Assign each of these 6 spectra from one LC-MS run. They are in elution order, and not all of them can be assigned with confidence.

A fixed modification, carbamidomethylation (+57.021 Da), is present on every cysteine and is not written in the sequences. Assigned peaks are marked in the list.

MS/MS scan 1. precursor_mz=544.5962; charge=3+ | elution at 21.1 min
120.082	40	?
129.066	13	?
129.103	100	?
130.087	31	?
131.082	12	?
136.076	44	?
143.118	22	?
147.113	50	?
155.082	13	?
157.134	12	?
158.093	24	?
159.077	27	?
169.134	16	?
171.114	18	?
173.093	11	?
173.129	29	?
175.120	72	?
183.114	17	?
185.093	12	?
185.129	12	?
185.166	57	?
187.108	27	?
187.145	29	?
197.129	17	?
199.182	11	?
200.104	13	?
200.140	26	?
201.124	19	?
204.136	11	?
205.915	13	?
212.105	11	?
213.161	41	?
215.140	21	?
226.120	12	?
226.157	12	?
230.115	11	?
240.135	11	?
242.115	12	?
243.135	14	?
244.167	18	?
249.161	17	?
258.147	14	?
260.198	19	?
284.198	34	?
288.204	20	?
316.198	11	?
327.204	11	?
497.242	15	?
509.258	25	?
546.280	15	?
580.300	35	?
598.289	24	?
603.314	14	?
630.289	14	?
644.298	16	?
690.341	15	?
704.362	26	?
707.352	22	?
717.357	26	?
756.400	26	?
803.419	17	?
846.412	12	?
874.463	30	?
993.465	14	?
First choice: not identified

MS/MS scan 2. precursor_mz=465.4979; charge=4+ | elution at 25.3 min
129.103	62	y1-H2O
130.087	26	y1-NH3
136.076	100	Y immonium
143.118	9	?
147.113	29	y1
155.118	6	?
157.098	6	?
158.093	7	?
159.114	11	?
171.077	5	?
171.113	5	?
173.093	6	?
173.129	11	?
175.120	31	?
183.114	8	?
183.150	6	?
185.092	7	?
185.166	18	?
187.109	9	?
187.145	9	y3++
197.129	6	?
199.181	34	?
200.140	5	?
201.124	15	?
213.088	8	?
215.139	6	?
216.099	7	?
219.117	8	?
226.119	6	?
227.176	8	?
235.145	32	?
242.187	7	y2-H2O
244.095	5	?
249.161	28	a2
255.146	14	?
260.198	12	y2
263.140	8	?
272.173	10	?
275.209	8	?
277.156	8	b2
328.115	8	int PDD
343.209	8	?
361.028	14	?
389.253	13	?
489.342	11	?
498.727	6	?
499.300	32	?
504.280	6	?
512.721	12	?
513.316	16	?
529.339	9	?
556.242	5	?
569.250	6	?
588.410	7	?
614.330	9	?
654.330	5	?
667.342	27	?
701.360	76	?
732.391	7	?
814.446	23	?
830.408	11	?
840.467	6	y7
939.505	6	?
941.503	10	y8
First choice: LYVSPDDKTSNEHILK
Probability correct: 90%
Alternatives: none close
Mods: none; Chemical formula: C82H131N21O28

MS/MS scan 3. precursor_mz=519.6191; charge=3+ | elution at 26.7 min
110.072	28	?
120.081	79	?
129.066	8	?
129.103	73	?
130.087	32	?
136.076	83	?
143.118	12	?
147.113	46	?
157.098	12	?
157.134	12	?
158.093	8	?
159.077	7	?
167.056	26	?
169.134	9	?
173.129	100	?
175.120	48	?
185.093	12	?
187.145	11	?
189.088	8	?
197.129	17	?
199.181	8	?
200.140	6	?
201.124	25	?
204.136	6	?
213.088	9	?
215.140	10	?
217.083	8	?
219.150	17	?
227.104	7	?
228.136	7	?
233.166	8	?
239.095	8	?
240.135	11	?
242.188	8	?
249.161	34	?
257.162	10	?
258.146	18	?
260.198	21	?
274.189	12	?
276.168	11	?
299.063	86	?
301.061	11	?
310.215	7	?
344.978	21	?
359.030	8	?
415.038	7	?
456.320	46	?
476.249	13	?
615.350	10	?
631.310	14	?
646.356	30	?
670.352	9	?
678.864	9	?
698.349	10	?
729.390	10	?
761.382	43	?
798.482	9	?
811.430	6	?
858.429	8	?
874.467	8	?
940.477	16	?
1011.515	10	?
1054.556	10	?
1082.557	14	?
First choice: not identified

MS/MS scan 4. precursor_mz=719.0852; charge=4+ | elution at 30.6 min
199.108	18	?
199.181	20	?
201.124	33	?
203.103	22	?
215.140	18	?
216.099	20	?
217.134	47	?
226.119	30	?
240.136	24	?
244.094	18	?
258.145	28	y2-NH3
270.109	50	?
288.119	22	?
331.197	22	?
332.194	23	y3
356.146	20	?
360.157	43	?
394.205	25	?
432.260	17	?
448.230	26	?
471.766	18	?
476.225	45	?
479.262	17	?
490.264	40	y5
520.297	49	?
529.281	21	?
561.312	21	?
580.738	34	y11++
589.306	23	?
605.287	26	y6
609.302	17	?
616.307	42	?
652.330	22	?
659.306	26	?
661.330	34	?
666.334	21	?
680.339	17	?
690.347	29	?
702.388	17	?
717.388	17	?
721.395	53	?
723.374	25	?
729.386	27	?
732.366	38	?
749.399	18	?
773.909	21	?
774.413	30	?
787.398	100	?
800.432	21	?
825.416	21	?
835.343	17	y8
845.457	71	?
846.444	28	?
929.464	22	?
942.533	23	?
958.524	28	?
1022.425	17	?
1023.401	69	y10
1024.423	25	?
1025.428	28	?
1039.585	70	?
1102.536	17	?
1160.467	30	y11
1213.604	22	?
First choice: VPFDAATLHTSTAMAAQHGMDDDGTGQK
Probability correct: 60%
Alternatives: other 40%

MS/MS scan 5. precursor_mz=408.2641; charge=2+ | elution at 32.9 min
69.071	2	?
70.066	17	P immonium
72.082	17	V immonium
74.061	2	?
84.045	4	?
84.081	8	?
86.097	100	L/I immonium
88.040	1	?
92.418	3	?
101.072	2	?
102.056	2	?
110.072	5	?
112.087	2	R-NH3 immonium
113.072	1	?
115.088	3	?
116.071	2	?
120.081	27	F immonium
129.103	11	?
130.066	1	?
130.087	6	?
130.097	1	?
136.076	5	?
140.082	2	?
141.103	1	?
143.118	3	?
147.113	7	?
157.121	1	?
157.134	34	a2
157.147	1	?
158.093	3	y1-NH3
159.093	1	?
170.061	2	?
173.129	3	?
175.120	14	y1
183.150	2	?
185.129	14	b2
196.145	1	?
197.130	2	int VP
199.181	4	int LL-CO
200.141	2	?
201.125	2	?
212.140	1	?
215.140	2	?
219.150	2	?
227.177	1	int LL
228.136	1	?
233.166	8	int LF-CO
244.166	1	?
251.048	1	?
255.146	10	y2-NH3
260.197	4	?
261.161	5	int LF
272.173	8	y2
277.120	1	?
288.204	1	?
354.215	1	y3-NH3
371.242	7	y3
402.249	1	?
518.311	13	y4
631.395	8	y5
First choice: ALLFVPR
Probability correct: 80%
Alternatives: other 20%

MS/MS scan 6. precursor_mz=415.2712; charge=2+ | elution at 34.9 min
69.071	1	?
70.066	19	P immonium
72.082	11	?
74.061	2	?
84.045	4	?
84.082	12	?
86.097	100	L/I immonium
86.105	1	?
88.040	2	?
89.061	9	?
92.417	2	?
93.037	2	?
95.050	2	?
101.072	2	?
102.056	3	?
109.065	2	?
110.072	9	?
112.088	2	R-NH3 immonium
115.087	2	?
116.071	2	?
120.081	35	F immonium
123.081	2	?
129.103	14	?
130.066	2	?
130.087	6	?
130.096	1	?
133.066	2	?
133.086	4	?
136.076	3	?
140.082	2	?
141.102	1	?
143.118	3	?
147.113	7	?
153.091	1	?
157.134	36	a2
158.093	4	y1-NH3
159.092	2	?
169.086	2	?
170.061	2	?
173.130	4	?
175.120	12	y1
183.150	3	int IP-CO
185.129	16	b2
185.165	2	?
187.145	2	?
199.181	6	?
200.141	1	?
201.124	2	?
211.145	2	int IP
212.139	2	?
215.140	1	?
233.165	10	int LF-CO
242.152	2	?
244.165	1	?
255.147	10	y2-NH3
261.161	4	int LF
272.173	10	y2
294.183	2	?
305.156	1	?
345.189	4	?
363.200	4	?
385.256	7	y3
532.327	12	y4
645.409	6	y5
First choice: ALLFIPR
Probability correct: 80%
Alternatives: other 20%

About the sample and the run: Species in the dataset: Rattus norvegicus and Cavia porcellus. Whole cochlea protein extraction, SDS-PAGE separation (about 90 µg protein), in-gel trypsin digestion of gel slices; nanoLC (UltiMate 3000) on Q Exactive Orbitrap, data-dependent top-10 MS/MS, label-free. Peptides were produced with trypsin as the protease. How were the spectra acquired? On Q Exactive, using HCD.